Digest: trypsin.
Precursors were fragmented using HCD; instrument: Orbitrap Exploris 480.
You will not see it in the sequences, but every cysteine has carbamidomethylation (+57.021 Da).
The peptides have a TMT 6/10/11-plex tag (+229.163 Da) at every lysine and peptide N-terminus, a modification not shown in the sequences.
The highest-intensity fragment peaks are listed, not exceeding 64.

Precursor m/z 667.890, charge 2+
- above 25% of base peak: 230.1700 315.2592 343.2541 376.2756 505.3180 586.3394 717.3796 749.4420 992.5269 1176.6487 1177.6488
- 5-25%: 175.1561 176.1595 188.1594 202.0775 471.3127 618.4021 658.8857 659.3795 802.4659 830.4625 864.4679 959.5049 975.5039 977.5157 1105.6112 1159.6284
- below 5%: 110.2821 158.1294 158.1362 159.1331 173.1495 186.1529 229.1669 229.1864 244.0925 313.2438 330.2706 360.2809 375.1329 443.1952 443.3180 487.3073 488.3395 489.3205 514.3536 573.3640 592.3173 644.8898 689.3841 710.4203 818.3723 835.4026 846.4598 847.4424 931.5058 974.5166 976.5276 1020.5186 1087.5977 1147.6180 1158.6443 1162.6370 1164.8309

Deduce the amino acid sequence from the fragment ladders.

Precursor m/z 667.890, charge 2+, neutral mass 1333.765 Da.

The y series is read from the C-terminus and starts from water plus a proton (19.018):
y1 376.2756: +357.2578 = K(+229.16)
y2 505.3180: +129.0424 = E
y3 618.4021: +113.0841 = L/I
y4 749.4420: +131.0399 = M
y5 864.4679: +115.0259 = D
y6 992.5269: +128.0590 = Q
Gap between the last y ion and the whole peptide (MH+): 342.25 = L/I with the terminal +229.16

b series | from N-terminus | start H+ (1.007):
b1 343.2541: +342.2468 = L/I with the terminal +229.16
b2 471.3127: +128.0586 = Q
b3 586.3394: +115.0267 = D
b4 717.3796: +131.0402 = M
b5 830.4625: +113.0829 = L/I
b6 959.5049: +129.0424 = E
Gap from the last b ion to MH+ - H2O: 357.26 = K(+229.16)

Matched peptide: IQDMIEK. Calculated mass: 1333.768 Da. The ladders do not distinguish L from I.

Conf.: 99%
Annotation:
- 230.1700: cleaved tag
- 244.0925: internal-QD
- 315.2592: a1
- 343.2541: b1
- 375.1329: internal-QDM
- 376.2756: y1
- 443.3180: a2
- 471.3127: b2
- 487.3073: y2-H2O
- 505.3180: y2
- 586.3394: b3
- 618.4021: y3
- 658.8857: p-H2O++
- 659.3795: p-NH3++
- 689.3841: a4
- 717.3796: b4
- 749.4420: y4
- 802.4659: a5
- 830.4625: b5
- 846.4598: y5-H2O
- 847.4424: y5-NH3
- 864.4679: y5
- 931.5058: a6
- 959.5049: b6
- 974.5166: y6-H2O
- 975.5039: y6-NH3
- 992.5269: y6